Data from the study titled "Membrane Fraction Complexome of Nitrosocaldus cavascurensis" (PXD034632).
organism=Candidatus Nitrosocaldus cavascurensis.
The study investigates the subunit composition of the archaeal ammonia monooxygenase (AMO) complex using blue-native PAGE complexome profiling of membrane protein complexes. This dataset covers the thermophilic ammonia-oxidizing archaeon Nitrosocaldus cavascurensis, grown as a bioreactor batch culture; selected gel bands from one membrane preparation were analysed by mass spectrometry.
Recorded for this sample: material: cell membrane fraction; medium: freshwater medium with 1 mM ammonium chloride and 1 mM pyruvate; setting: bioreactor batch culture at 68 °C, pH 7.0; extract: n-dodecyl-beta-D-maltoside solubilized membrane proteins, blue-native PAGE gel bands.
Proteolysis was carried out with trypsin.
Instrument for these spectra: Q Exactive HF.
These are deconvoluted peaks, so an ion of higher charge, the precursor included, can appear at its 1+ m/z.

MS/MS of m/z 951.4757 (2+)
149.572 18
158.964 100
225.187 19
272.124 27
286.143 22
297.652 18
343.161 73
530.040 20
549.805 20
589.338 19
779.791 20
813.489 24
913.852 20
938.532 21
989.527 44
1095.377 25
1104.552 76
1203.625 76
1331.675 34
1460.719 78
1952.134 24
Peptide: GVDAVEQVDSSAIDEIVR (high)
Error: -0.5 ppm; Cleavages seen: 7 of 17; Measured neutral mass: 1900.937 Da; Stretches of unproven order: G1-D3, S10-R18
Ion assignments:
- y9, 989.53
- y10, 1104.55
- y11, 1203.63
- y12, 1331.68
- y13, 1460.72
- b3, 272.12
- b4, 343.16